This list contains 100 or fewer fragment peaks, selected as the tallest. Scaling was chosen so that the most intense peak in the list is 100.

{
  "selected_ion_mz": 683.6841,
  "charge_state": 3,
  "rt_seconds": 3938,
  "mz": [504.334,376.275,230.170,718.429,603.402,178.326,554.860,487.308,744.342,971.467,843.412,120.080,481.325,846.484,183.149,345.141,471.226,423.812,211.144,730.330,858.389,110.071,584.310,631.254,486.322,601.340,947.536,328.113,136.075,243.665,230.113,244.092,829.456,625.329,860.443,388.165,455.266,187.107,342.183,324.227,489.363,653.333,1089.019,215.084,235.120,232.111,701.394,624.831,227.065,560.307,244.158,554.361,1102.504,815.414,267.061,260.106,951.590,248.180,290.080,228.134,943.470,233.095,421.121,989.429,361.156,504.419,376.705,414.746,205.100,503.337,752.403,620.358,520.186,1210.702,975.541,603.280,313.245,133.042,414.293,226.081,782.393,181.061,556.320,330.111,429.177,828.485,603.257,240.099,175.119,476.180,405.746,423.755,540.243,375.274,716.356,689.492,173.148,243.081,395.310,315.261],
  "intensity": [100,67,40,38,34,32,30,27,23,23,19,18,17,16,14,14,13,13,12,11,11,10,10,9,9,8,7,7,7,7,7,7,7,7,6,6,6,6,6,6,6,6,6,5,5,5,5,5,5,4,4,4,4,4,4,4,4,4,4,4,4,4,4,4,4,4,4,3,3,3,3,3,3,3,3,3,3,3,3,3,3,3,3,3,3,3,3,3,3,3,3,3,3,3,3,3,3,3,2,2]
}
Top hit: LPLMEC[Carbamidomethyl]VQMTQDVQK[TMT6plex] [99%]
Mods: carbamidomethylation on C6 and a TMT 6/10/11-plex tag on K15
Calculated mass: 2048.0307 Da
Precursor error: -0.1 ppm
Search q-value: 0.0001
From protein: ATP-dependent 6-phosphofructokinase, platelet type (PFKP, Q01813)
Location: 355-369
Protein's organism: Homo sapiens
Neutral mass: 2048.030 Da
Order not fixed by the main ion series: L1-P2
Annotation: y1 376.275; y2 504.334; y3 603.402; y4 718.429; y5 846.484; y6 947.536; b2 211.144; b3 324.227; b4 455.266; b5 584.310; b6 744.342; b7 843.412; b8 971.467; b9 1102.504; y2-H2O 486.322; y2-NH3 487.308; y2-NH3 2+ 244.158; y5-NH3 829.456; y5-H2O 2+ 414.746; a2 183.149; a5 556.320; a7 815.414; a8 943.470; int. MT-CO 205.100; int. MT-H2O 215.084; int. VQ 228.134; int. TQ 230.113; int. C[Carbamidomethyl]V-CO 232.111; int. MT 233.095; int. QD 244.092; int. C[Carbamidomethyl]V 260.106; int. EC[Carbamidomethyl] 290.080; int. PLM 342.183; int. TQD 345.141; int. QMT 361.156; int. C[Carbamidomethyl]VQ 388.165; int. MEC[Carbamidomethyl] 421.121; int. PLME 471.226; int. MTQD 476.180; int. MEC[Carbamidomethyl]V 520.186; int. PLMEC[Carbamidomethyl] 631.254; int. PLMEC[Carbamidomethyl]V 730.330; Imm-C(cam) 133.042; intact tag 230.170

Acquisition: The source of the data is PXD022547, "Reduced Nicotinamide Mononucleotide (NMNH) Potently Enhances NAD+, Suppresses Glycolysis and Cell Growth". The sample comes from Homo sapiens. Sample details: material: cultured cells. The proteins had been digested by trypsin. Acquisition: HCD on Orbitrap Fusion Lumos.